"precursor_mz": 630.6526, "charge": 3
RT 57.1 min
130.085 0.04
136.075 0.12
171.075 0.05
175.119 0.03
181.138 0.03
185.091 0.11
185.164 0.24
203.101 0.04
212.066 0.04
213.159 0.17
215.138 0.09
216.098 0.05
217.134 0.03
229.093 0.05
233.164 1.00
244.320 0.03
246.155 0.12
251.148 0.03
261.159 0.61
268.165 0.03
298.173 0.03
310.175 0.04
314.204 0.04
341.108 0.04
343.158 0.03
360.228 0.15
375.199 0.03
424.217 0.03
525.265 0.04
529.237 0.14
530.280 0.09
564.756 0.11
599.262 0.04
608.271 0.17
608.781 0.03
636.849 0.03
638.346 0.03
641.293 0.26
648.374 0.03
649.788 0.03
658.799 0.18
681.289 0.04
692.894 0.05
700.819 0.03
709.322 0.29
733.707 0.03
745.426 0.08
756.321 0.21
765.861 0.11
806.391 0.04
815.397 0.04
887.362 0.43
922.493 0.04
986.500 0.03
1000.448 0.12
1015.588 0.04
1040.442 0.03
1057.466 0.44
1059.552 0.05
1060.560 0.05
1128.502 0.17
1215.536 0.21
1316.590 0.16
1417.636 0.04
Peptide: FIVLTTSAGIMDHEEAR [0.99]
Modified residues: none
Elemental formula: C82H132N22O27S
Bonds covered: 14 of 16
Protein: Small ribosomal subunit protein uS8 (RPS15A, P62244)
Protein's organism: Homo sapiens
Explained peaks: 175.12 is y1, 185.09 is int(TT-H2O), 185.16 is int(IV-CO), 203.10 is int(TT), 213.16 is int(IV), 215.14 is int(LT), 216.10 is int(SAG), 233.16 is a2, 246.16 is y2, 261.16 is b2, 314.20 is int(VLT), 360.23 is b3, 375.20 is y3, 529.24 is y9++, 564.76 is y10++, 599.26 is y11-H2O++, 608.27 is y11++, 641.29 is y5, 649.79 is y12-H2O++, 658.80 is y12++, 709.32 is y13++, 756.32 is y6, 765.86 is y14++, 806.39 is y15-H2O++, 815.40 is y15++, 887.36 is y7, 1000.45 is y8, 1040.44 is y9-NH3, 1057.47 is y9, 1128.50 is y10, 1215.54 is y11, 1316.59 is y12, 1417.64 is y13

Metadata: The material is from Homo sapiens. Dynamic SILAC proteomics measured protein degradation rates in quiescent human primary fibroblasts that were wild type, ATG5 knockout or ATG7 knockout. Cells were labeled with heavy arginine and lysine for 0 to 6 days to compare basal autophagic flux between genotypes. Fragmented by HCD.